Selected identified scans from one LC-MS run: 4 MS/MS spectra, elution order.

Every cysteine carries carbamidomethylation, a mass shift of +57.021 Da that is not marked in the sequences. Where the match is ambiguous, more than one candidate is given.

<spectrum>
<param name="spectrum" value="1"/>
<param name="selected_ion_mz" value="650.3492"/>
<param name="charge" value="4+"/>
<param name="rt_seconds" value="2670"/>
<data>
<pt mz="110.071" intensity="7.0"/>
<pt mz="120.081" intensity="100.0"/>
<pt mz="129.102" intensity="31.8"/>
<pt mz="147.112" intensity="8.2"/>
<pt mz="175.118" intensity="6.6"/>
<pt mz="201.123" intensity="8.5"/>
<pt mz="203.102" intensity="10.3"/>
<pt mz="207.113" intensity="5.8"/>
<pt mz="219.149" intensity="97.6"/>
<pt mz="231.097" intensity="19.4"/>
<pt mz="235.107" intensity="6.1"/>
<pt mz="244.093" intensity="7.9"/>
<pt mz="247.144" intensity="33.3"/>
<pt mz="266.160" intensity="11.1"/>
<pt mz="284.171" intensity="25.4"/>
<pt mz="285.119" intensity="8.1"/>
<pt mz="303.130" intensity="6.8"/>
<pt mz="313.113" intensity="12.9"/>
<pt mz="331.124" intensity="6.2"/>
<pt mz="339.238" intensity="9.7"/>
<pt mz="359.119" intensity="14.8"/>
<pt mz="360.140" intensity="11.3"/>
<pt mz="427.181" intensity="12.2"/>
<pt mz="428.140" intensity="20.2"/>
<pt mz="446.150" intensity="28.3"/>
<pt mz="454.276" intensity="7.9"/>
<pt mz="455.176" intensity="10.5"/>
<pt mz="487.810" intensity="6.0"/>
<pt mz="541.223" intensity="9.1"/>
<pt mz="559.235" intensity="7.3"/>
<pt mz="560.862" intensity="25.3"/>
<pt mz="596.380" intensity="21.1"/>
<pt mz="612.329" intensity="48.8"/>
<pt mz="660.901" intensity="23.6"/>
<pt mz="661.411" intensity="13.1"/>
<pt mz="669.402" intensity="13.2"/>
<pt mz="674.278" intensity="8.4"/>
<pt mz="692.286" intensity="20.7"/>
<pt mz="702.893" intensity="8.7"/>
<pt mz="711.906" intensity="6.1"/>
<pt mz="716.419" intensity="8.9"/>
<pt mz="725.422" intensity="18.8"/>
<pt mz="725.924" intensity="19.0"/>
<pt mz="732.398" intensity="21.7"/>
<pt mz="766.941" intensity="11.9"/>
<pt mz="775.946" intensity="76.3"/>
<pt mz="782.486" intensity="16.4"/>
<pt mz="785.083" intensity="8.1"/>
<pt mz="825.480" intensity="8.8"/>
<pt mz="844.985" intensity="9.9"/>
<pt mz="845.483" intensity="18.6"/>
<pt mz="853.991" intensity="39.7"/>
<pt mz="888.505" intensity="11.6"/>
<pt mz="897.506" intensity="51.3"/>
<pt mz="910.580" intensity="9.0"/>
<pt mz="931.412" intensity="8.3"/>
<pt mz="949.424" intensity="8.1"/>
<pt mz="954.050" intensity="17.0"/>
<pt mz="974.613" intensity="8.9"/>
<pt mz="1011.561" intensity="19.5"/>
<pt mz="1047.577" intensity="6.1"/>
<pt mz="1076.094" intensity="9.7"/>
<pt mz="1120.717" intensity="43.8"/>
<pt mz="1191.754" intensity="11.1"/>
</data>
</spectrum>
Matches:
1. VFSN[+0.9840]GADLSGVTEEAPLKLSKAVHK 0.85
Organism: Homo sapiens
Neutral mass: 2597.368 Da
Order not fixed by the main ion series: V1-F2, S3-A6, P16-L17, S20-K21, A22-V23
Marked peaks: {"110.07": "immonium H", "120.08": "immonium F", "129.10": "y1-H2O+", "147.11": "y1+", "201.12": "internal LS", "203.10": "internal TE-CO", "207.11": "internal FS-CO", "219.15": "a2+", "231.10": "internal TE", "235.11": "internal FS", "244.09": "internal N[+0.9840]GA", "247.14": "b2+", "266.16": "y2-H2O+", "284.17": "y2+", "331.12": "internal SN[+0.9840]GA", "339.24": "internal PLK", "359.12": "internal N[+0.9840]GAD", "360.14": "internal TEE", "427.18": "internal EEAP", "454.28": "y4+", "560.86": "y10++", "596.38": "y11++", "660.90": "y12++", "669.40": "y6+", "674.28": "b7-H2O+", "692.29": "b7+", "716.42": "y13-H2O++", "725.42": "y13++", "725.92": "y13++ 13C", "766.94": "y14-H2O++", "775.95": "y14++", "782.49": "y7+", "825.48": "y15++", "844.99": "y16-H2O++", "845.48": "y16-NH3++", "853.99": "y16++", "888.51": "y17-H2O++", "897.51": "y17++", "910.58": "y8+", "931.41": "b10-H2O+", "949.42": "b10+", "954.05": "y18++", "1011.56": "y19++", "1120.72": "y10+", "1191.75": "y11+"}

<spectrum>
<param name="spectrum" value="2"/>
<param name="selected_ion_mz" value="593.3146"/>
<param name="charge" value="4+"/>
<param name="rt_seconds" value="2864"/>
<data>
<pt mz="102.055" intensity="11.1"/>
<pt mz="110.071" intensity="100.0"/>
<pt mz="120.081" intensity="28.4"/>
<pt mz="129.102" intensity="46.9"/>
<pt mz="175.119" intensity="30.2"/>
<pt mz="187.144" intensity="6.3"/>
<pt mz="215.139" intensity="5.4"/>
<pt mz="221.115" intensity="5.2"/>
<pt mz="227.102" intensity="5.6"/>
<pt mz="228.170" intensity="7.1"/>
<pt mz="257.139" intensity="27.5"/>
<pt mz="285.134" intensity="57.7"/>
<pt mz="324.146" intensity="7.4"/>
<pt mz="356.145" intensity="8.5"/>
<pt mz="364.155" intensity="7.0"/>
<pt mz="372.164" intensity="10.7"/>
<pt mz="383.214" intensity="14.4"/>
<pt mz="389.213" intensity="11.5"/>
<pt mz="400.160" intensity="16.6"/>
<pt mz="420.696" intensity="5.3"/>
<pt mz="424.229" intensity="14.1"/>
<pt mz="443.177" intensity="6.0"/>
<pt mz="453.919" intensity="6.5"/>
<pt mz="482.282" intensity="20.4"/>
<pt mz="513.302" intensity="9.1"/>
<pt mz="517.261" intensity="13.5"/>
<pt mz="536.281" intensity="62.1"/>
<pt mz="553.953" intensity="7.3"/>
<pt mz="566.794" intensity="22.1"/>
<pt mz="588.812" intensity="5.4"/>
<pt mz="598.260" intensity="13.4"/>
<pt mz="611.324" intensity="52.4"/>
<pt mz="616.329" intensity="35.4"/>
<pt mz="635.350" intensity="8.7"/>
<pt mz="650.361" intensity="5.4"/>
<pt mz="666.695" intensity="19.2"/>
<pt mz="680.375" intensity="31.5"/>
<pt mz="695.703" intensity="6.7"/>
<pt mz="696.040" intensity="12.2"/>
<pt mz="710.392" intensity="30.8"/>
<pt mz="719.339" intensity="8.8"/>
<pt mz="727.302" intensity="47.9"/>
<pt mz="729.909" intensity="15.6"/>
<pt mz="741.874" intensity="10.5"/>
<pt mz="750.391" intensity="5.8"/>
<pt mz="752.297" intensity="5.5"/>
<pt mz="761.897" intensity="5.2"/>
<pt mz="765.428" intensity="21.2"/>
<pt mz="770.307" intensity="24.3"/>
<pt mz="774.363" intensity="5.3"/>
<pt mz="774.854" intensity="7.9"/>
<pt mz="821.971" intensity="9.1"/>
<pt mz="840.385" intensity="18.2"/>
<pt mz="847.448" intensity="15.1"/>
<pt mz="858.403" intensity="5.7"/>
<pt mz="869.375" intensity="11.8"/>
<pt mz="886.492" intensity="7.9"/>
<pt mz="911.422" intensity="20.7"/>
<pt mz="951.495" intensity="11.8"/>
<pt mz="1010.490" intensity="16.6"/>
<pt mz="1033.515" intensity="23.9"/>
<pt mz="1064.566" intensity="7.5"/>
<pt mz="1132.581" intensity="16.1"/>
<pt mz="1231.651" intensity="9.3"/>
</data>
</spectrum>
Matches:
1. HFSPEEIAVKVVGEHVEVHAR via the M+1 peak 0.99
Organism: Homo sapiens
Neutral mass: 2369.229 Da (M+1 peak)
Order not fixed by the main ion series: H1-F2, P4-E5, G13-E14, H19-A20
Marked peaks: {"102.06": "immonium E", "110.07": "immonium H", "120.08": "immonium F", "175.12": "y1+", "227.10": "internal PE", "228.17": "internal VK", "257.14": "a2+", "285.13": "b2+", "356.15": "internal PEE", "364.16": "b6++", "372.16": "b3+", "383.21": "y3+", "420.70": "b7++", "424.23": "y7++", "443.18": "internal SPEE", "453.92": "y12+++", "482.28": "y4+", "517.26": "y9++", "553.95": "b15+++", "566.79": "y10++", "598.26": "b5+", "611.32": "y5+", "616.33": "y11++", "666.70": "y18+++", "680.38": "y12++", "695.70": "y19+++", "696.04": "y19+++ 13C", "710.39": "y6+", "727.30": "b6+", "729.91": "y13++", "761.90": "b14++", "765.43": "y14++", "821.97": "y15++", "840.39": "b7+", "847.45": "y7+", "886.49": "y16++", "911.42": "b8+", "1010.49": "b9+", "1033.52": "y9+", "1132.58": "y10+", "1231.65": "y11+"}

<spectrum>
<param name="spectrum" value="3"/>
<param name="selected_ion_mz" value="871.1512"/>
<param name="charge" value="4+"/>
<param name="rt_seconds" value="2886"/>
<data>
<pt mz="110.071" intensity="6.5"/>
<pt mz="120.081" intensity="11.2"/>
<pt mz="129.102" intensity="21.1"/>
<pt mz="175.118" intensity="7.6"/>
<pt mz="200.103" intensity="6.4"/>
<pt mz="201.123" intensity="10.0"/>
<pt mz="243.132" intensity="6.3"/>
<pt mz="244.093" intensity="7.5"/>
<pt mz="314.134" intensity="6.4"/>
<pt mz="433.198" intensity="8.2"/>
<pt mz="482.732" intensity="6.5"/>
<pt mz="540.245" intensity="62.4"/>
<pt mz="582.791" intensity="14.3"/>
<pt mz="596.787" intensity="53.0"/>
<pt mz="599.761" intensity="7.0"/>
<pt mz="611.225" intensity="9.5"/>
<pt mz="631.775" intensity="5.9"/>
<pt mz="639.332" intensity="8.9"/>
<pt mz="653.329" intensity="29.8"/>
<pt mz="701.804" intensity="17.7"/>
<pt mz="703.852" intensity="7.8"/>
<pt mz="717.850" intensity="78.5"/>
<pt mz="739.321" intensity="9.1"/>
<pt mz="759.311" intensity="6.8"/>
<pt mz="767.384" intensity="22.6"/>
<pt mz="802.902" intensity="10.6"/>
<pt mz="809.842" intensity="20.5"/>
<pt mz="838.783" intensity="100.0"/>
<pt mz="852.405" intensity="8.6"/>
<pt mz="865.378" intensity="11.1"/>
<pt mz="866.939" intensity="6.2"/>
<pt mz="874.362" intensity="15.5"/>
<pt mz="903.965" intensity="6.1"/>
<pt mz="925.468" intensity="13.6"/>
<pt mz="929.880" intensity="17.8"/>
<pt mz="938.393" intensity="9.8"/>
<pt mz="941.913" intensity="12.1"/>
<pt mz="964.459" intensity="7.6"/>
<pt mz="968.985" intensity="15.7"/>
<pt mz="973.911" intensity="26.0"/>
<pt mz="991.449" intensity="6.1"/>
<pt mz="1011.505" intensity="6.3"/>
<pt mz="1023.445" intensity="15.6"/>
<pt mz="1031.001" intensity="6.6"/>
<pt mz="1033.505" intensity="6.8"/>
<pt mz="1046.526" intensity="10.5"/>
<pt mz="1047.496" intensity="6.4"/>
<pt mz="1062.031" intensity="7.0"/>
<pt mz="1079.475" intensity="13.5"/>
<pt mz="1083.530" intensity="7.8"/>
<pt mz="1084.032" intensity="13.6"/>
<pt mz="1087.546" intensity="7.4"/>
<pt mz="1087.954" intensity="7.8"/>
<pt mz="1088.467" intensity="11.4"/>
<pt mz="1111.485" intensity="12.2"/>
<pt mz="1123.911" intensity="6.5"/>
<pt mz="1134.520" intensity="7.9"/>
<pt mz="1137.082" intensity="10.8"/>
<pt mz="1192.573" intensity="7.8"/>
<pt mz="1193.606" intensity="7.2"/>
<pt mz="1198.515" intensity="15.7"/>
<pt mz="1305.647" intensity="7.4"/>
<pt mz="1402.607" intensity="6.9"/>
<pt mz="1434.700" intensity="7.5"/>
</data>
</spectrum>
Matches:
1. NENVDRHVDLLEVAQETDGFSGSDLKEM[+15.9949]CR via the M+2 peak 0.99
Organism: Homo sapiens
Neutral mass: 3480.576 Da (M+2 peak)
Order not fixed by the main ion series: N1-E2, N3-H7, T17-D18, G19-F20, G22-D24, E27-C29
Marked peaks: {"110.07": "immonium H", "120.08": "immonium F", "175.12": "y1+", "200.10": "internal AQ", "243.13": "internal LE", "244.09": "b2+", "433.20": "b7++", "482.73": "b8++", "540.25": "b9++", "596.79": "b10++", "599.76": "y10++", "611.23": "y4+", "653.33": "b11++", "701.80": "y12++", "717.85": "b12++", "739.32": "y5+", "767.38": "b13++", "802.90": "b14++", "809.84": "y14++", "852.41": "y6+", "866.94": "b15++", "874.36": "y15++", "929.88": "y16-NH3++", "938.39": "y16++", "941.91": "y17-CH4SO++", "964.46": "b8+", "973.91": "y17++", "991.45": "y18-CH4SO++", "1023.45": "y18++", "1079.48": "b9+", "1111.49": "y9+", "1134.52": "y10-CH4SO+", "1192.57": "b10+", "1198.52": "y10+", "1305.65": "b11+", "1402.61": "y12+", "1434.70": "b12+"}

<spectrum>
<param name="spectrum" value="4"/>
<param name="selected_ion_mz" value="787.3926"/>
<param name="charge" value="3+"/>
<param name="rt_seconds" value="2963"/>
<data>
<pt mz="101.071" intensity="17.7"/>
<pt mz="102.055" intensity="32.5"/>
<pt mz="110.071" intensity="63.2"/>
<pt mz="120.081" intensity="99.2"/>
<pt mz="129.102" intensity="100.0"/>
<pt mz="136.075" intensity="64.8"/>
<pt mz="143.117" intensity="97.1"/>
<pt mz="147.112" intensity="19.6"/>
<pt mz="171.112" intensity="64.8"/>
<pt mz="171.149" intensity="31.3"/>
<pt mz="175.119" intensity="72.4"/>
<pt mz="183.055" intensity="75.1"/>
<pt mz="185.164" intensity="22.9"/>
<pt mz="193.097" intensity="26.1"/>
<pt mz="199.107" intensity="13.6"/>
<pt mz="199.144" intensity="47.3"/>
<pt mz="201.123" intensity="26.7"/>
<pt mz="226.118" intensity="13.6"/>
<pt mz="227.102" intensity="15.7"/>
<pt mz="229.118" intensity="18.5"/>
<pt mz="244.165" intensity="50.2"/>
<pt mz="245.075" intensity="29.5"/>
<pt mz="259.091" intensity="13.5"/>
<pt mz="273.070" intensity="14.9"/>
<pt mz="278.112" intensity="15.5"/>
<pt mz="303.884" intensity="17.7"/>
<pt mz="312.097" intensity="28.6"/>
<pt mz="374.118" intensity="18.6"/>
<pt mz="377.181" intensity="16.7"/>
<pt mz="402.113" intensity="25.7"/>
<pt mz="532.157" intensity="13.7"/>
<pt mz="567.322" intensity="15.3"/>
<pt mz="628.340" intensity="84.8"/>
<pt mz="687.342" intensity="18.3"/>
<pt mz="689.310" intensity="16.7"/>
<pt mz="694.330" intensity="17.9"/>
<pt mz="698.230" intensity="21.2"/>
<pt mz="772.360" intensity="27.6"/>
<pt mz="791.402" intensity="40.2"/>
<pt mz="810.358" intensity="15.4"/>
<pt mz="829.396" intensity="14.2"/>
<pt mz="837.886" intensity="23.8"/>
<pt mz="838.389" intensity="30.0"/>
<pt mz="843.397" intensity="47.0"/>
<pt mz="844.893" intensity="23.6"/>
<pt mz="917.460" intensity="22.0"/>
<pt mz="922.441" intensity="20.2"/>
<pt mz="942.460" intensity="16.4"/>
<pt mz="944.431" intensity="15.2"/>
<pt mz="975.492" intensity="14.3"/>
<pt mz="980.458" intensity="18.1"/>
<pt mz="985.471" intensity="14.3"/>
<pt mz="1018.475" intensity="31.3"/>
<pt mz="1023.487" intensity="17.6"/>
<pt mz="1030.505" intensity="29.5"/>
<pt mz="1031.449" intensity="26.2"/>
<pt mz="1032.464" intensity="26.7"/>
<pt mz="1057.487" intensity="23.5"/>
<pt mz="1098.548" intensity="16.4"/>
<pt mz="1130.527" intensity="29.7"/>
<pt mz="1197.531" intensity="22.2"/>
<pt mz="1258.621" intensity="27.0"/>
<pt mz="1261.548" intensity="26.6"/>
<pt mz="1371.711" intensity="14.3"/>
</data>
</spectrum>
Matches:
1. AVEPESEFVIKVSDINDNEPK via the M+1 peak 0.99
Organism: Homo sapiens
Neutral mass: 2359.156 Da (M+1 peak)
Order not fixed by the main ion series: A1-V2, P4-E5, S6-V9, I15-E19
Marked peaks: {"102.06": "immonium E", "120.08": "immonium F", "129.10": "y1-H2O+", "143.12": "a2+", "147.11": "y1+", "171.11": "b2+", "244.17": "y2+", "687.34": "y18+++", "689.31": "internal PESEFV", "829.40": "y7+", "917.46": "y16++", "944.43": "y8+", "985.47": "b18-NH3++", "1030.51": "y18++", "1031.45": "y9+", "1130.53": "y10+", "1258.62": "y11+", "1371.71": "y12+"}

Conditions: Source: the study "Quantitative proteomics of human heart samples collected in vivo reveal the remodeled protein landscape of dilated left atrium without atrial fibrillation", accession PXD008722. Material from Homo sapiens was analysed. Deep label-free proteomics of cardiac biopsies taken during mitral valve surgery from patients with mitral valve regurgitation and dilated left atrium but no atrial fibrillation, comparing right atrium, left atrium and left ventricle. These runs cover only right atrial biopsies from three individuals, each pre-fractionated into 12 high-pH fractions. Recorded for this sample: material: right atrium biopsy; clinical group: mitral valve regurgitation; fraction: 12. Peptides were generated by digestion with trypsin. Mass spectrometer Q Exactive, fragmentation HCD.